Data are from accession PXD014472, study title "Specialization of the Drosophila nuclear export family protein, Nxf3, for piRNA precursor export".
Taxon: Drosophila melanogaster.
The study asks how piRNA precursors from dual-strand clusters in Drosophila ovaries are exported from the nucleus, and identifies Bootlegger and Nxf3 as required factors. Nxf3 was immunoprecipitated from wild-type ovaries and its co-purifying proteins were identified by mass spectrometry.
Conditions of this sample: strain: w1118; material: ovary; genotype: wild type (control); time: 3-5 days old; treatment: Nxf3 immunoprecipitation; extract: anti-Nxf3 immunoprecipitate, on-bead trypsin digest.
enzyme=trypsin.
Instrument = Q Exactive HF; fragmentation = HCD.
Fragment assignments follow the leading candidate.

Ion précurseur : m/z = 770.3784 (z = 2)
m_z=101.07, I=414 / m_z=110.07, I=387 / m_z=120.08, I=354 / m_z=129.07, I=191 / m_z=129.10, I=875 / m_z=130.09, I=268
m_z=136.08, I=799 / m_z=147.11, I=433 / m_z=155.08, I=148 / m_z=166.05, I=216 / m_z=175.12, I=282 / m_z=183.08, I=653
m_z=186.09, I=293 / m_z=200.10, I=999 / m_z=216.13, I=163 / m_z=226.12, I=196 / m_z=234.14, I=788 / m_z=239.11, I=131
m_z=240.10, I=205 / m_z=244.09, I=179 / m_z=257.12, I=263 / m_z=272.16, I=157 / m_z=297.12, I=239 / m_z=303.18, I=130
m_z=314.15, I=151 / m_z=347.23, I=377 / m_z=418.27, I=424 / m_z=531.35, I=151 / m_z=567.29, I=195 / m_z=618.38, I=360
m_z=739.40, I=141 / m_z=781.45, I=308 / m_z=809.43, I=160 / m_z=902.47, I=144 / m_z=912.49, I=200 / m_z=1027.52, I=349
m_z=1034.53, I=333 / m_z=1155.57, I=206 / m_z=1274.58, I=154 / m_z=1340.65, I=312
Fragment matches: 147.11 y1 | 234.14 y2 | 347.23 y3 | 418.27 y4 | 531.35 y5 | 618.38 y6 | 781.45 y7 | 912.49 y8 | 1027.52 y9 | 1155.57 y10 | 1340.65 y12 | 200.10 b2 | 257.12 b3 | 129.10 y1-H2O | 130.09 y1-NH3 | 216.13 y2-H2O | 183.08 b2-NH3 | 239.11 b3-H2O | 240.10 b3-NH3 | 186.09 internal QG | 244.09 internal QD | 272.16 internal SLA | 314.15 internal QGQ | 101.07 imm(Q) | 136.08 imm(Y)
Likeliest peptide: AQGQQDMYSLAISK
Assignment confidence: confident
Other possibilities: -
Monoisotopic mass: 1538.7399 Da | Error: +1.5 ppm | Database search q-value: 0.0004 | Neutral mass: 1538.742 Da | Residues whose order the peaks leave open: A1-Q2